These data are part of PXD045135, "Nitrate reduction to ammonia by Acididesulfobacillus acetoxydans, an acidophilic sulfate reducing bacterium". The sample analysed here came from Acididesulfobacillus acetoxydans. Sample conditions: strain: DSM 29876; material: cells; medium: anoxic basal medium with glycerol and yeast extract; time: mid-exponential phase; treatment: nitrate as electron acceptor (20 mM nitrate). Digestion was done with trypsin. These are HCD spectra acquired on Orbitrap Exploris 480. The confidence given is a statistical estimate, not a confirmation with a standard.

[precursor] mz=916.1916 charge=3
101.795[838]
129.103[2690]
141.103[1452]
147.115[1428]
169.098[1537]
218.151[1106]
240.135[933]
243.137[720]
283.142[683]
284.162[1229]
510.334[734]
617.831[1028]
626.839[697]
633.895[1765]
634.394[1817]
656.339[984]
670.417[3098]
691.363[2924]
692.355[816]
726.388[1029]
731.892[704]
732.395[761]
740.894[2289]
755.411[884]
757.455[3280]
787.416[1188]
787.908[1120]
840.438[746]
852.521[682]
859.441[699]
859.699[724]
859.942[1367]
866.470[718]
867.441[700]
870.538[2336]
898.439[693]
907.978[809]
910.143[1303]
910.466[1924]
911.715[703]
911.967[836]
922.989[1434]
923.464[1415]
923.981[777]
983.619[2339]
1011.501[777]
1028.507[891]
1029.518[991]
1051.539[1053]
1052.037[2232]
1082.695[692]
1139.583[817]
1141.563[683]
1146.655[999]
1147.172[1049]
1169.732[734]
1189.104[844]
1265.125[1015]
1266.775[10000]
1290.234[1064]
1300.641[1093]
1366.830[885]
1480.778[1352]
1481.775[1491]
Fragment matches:
| m/z | ion |
|---|---|
| 147.115 | y1 |
| 670.417 | y6 |
| 757.455 | y7 |
| 870.538 | y8 |
| 983.619 | y9 |
| 1082.695 | y10 |
| 1169.732 | y11 |
| 1266.775 | y12 |
| 633.895 | y12++ |
| 1146.655 | y22++ |
| 169.098 | b2 |
| 240.135 | b3 |
| 726.388 | b8 |
| 840.438 | b9 |
| 1011.501 | b11 |
| 1139.583 | b12 |
| 626.839 | b13++ |
| 691.363 | b14++ |
| 1480.778 | b15 |
| 740.894 | b15++ |
| 129.103 | y1-H2O |
| 852.521 | y8-H2O |
| 617.831 | b13-H2O++ |
| 731.892 | b15-H2O++ |
| 732.395 | b15-NH3++ |
| 141.103 | a2 |
| 243.137 | int(IE) |
| 284.162 | int(VPS) |
| 510.334 | int(PSVLL) |
| 634.394 | y12++ 13C |
| 1481.775 | b15 13C |
Ranked matches: {"APATNGTINNGKIEVPSVLLSPVVVEK": "almost certain, 99%"}
Calculated monoisotopic mass: 2745.5276 Da | Precursor error: +9.2 ppm | Cleavages seen: 17 of 26 | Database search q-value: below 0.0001 | Source protein: D-xylose-binding periplasmic protein (DEACI_2805, A0A8S0XCH0) | Position in protein: 305-331 | Residues the ladder does not order: A1-P2, T4-N5, G6-I8, N10-G11, P22-E26